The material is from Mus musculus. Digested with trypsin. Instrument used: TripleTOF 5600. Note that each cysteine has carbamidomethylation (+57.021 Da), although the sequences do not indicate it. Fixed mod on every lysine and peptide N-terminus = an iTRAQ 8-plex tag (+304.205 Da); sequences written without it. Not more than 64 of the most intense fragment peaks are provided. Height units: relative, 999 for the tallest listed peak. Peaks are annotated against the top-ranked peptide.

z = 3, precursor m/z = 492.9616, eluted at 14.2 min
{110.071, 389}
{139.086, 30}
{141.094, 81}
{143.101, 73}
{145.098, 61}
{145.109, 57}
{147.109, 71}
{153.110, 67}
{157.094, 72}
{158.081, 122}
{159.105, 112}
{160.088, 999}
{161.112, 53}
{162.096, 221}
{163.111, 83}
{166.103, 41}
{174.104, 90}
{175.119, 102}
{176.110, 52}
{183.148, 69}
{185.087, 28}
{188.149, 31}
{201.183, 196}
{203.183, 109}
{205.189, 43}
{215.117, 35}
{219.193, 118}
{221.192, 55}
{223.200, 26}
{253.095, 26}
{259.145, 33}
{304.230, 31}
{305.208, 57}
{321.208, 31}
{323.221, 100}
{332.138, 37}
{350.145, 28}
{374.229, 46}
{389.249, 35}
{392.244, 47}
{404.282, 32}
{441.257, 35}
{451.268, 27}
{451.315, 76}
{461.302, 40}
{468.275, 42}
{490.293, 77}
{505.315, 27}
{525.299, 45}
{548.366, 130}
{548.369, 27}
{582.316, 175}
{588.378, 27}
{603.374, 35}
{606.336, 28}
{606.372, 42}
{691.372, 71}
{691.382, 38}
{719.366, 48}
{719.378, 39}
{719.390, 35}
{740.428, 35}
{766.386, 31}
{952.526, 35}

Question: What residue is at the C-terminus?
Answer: It is lysine (K).

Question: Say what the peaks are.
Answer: 451.315 (y1+); 548.369 (y2+); 505.315 (y7++); 468.275 (b1+); 525.299 (b2+); 582.316 (b3+); 719.378 (b4+); 691.382 (a4+); 110.071 (Imm-H)

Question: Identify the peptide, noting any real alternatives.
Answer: YGGHPIPK [0.98]

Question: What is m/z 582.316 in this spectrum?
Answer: For m/z 582.316, the assignment is b3+: the first 3 residues (YGG), charge 1+.

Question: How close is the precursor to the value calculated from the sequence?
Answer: Error in ppm: -5.4 (calculated m/z 492.9643).

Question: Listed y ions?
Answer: y1, y2 and y7.

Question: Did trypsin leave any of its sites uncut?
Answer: No, none.